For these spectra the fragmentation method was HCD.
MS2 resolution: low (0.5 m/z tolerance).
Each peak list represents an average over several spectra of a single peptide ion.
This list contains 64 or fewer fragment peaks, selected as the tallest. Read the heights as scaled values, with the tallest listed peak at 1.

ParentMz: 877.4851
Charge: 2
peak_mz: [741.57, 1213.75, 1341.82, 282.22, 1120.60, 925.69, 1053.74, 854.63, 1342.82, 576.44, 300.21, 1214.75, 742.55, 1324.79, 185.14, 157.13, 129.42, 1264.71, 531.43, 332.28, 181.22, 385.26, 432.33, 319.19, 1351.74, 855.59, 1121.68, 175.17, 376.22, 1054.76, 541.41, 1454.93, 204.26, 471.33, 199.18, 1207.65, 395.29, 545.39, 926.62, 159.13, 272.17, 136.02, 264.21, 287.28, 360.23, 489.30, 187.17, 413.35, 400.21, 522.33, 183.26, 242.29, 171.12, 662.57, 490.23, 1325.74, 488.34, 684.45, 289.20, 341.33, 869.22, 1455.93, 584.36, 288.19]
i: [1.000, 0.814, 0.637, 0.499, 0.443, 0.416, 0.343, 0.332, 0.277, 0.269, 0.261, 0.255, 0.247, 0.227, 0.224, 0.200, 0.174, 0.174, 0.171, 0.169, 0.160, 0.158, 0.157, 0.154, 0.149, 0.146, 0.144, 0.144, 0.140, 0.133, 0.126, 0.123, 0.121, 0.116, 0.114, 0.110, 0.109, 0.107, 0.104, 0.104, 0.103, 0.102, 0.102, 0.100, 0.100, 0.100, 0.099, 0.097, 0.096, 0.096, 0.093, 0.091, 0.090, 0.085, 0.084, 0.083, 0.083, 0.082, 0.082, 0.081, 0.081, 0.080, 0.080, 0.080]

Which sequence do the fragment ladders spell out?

Precursor m/z 877.4851 at 2+ works out to 1752.956 Da neutral mass.

Start at 19.018 (water plus a proton) and follow the y series from the C-terminus:
y1 175.17: +156.15 = R
y3 319.19: +144.02 = maybe G + S; order not shown
y4 432.33: +113.14 = L/I
y5 531.43: +99.10 = V
y7 741.57: +210.14 = maybe L/I + P; order not shown
y8 854.63: +113.06 = L/I
y9 925.69: +71.06 = A
y10 1053.74: +128.05 = K/Q
y? 1213.75: +160.01 = maybe C + G; order not shown
y? 1341.82: +128.07 = K/Q
y? 1454.93: +113.11 = L/I
Last y ion to MH+: 299.03 = maybe L/I + W; order not shown

b series, read from the N-terminus, starting from a proton (1.007):
b2 199.18: +198.17 = maybe P + T, or V + V; order not shown
b3 300.21: +101.03 = T
b4 413.35: +113.14 = L/I
b5 541.41: +128.06 = K/Q

The steps fix {198.17}TL(K/Q){160.01}(K/Q)AL{210.14}VL{144.02}R, where a mass stands for residues that they leave open. L = Leu or Ile.

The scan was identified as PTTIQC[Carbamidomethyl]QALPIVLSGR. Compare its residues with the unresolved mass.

198.17 = PT (calculated 198.100)
160.01 = C[Carbamidomethyl] (calculated 160.031)
210.14 = PI (calculated 210.137)
144.02 = SG (calculated 144.053)
The whole peptide comes to 1752.956 Da, against 1752.956 measured.

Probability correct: 0.99
What each peak is:
- 175.17: y1 +R
- 319.19: y3 +SG
- 432.33: y4 +L
- 531.43: y5 +V
- 741.57: y7 +PI
- 854.63: y8 +L
- 925.69: y9 +A
- 1053.74: y10 +Q
- 1213.75: y11 +C[Carbamidomethyl]
- 1341.82: y12 +Q
- 1454.93: y13 +I
- 199.18: b2 +PT
- 300.21: b3 +T
- 413.35: b4 +I
- 541.41: b5 +Q
- 157.13: y1-18
- 1324.79: y12-17
- 181.22: b2-18
- 282.22: b3-18
- 395.29: b4-18
- 684.45: b6-17
- 171.12: a2
- 272.17: a3
- 385.26: a4
- 742.55: y7 isotope
- 855.59: y8 isotope
- 926.62: y9 isotope
- 1054.76: y10 isotope
- 1214.75: y11 isotope
- 1325.74: y12-17 isotope
- 1342.82: y12 isotope
- 1455.93: y13 isotope